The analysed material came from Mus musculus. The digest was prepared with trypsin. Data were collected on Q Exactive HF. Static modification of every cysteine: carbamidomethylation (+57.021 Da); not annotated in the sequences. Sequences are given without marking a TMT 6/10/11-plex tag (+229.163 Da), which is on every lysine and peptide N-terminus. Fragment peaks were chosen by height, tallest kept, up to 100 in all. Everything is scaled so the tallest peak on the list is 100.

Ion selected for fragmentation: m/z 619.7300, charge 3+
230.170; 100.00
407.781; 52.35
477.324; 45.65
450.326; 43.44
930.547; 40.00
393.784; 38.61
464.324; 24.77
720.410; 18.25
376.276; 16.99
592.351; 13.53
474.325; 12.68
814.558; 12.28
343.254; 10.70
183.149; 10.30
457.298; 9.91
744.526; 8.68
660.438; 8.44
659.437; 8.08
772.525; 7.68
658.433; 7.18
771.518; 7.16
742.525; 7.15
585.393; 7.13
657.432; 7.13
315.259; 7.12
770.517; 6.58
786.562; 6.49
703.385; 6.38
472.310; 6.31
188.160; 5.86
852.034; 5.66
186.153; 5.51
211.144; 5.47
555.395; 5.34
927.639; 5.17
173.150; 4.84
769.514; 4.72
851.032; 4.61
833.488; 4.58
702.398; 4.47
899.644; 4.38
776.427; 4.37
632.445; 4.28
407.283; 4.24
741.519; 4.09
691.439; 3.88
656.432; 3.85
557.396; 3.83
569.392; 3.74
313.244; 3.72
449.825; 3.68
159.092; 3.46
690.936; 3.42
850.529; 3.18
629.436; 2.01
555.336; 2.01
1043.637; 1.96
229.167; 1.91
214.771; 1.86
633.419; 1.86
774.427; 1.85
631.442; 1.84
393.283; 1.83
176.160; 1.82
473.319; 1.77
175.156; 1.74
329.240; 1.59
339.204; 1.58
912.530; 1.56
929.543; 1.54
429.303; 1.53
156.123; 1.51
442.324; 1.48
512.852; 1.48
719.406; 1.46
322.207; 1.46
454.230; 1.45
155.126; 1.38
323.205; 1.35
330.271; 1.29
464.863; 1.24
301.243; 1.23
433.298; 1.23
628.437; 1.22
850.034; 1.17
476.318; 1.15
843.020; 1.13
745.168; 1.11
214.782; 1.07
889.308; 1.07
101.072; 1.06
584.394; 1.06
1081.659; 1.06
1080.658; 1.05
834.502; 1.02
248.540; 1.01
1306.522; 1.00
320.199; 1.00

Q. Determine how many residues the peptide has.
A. Number of residues: 10.

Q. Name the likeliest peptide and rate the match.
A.
#1 LNKIPIQDTK (fairly high, 90%)

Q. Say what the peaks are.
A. 101.072: immonium Q; 183.149: int IP-CO; 211.144: int IP; 230.170: whole tag; 315.259: a1; 339.204: int PIQ; 343.254: b1; 376.276: y1; 407.781: b3 2+; 429.303: a2; 454.230: int PIQD; 457.298: b2; 464.324: b4 2+; 472.310: int NK; 477.324: y2; 512.852: b5 2+; 569.392: b6 2+; 585.393: int NKI; 592.351: y3; 633.419: b7 2+; 690.936: b8 2+; 691.439: b8 2+ 13C; 702.398: y4-H2O; 703.385: y4-NH3; 720.410: y4; 786.562: a3; 814.558: b3; 833.488: y5; 899.644: a4; 912.530: y6-H2O; 927.639: b4; 930.547: y6; 1043.637: y7

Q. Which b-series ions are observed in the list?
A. b1, b2, b3, b4, b5, b6, b7 and b8.

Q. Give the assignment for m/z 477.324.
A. The peak at m/z 477.324 comes from y2, that is, the last 2 residues (TK), charge 1+.

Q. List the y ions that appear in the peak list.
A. y1, y2, y3, y4, y5, y6 and y7.